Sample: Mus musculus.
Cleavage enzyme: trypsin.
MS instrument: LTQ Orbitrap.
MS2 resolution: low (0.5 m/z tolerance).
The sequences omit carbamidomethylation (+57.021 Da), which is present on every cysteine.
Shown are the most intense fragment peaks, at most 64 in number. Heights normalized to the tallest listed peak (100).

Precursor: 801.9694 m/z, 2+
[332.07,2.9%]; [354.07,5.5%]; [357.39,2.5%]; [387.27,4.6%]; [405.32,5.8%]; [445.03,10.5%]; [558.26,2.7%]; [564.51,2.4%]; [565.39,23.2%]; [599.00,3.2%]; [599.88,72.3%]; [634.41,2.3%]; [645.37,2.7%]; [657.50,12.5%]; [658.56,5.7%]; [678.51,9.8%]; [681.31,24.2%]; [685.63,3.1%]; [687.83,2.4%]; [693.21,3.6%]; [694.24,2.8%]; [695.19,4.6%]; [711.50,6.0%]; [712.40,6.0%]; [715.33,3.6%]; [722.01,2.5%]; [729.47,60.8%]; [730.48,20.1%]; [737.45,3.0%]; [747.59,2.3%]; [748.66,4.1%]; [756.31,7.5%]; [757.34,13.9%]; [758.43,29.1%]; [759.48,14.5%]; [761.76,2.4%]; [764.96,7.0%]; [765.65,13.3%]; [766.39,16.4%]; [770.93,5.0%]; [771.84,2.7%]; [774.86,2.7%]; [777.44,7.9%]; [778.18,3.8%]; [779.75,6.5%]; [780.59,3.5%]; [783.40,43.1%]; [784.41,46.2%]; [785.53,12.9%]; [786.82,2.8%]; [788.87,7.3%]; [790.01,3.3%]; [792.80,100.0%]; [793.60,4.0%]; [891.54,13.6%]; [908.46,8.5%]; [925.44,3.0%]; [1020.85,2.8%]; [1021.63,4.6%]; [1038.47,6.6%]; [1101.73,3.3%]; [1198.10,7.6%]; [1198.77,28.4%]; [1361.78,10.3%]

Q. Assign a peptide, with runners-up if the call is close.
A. QIYPPINVLPSLSR[Label:13C(6)]
Conf.: 99%

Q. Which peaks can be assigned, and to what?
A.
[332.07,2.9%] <?>; [354.07,5.5%] <?>; [357.39,2.5%] <?>; [387.27,4.6%] <b(3)-H2O+>; [405.32,5.8%] <b(3)+>; [445.03,10.5%] <?>; [558.26,2.7%] <?>; [564.51,2.4%] <?>; [565.39,23.2%] <y(5)+>; [599.00,3.2%] <?>; [599.88,72.3%] <y(11)++>; [634.41,2.3%] <?>; [645.37,2.7%] <?>; [657.50,12.5%] <?>; [658.56,5.7%] <?>; [678.51,9.8%] <y(6)+>; [681.31,24.2%] <y(12)++>; [685.63,3.1%] <?>; [687.83,2.4%] <?>; [693.21,3.6%] <?>; [694.24,2.8%] <?>; [695.19,4.6%] <?>; [711.50,6.0%] <?>; [712.40,6.0%] <b(6)+>; [715.33,3.6%] <?>; [722.01,2.5%] <?>; [729.47,60.8%] <?>; [730.48,20.1%] <?>; [737.45,3.0%] <?>; [747.59,2.3%] <?>; [748.66,4.1%] <?>; [756.31,7.5%] <?>; [757.34,13.9%] <?>; [758.43,29.1%] <?>; [759.48,14.5%] <?>; [761.76,2.4%] <?>; [764.96,7.0%] <?>; [765.65,13.3%] <?>; [766.39,16.4%] <?>; [770.93,5.0%] <?>; [771.84,2.7%] <?>; [774.86,2.7%] <?>; [777.44,7.9%] <y(7)+>; [778.18,3.8%] <?>; [779.75,6.5%] <?>; [780.59,3.5%] <?>; [783.40,43.1%] <?>; [784.41,46.2%] <?>; [785.53,12.9%] <?>; [786.82,2.8%] <?>; [788.87,7.3%] <?>; [790.01,3.3%] <?>; [792.80,100.0%] <parent-H2O++>; [793.60,4.0%] <?>; [891.54,13.6%] <y(8)+>; [908.46,8.5%] <b(8)-NH3+>; [925.44,3.0%] <b(8)+>; [1020.85,2.8%] <?>; [1021.63,4.6%] <b(9)-NH3+>; [1038.47,6.6%] <?>; [1101.73,3.3%] <y(10)+>; [1198.10,7.6%] <?>; [1198.77,28.4%] <y(11)+>; [1361.78,10.3%] <y(12)+>

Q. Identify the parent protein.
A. V-type proton ATPase subunit B, brain isoform (Atp6v1b2, P62814), residues 387 to 400.

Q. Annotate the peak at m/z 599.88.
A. mz=599.88; ion=y(11)++; description=the last 11 residues (PPINVLPSLSR), charge 2+